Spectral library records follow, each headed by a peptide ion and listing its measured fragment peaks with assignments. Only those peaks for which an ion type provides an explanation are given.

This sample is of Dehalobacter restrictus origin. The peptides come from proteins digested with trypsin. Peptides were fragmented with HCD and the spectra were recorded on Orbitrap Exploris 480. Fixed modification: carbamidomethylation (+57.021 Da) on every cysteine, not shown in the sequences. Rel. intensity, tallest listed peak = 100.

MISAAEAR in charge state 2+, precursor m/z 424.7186
131.081 2 internal-SA-CO
158.092 2 y(1)-NH3
159.076 2 internal-SA
175.119 12 y(1)
201.087 2 internal-AE
217.137 76 a(2)
229.130 3 y(2)-NH3
230.113 3 internal-SAA
245.132 6 b(2)
246.156 16 y(2)
359.156 2 internal-SAAE
375.199 2 y(3)
429.209 2 y(4)-NH3
446.236 7 y(4)
517.273 10 y(5)
586.297 2 y(6)-H2O
587.277 2 y(6)-NH3
604.304 100 y(6)
717.389 14 y(7)
Probability: 0.99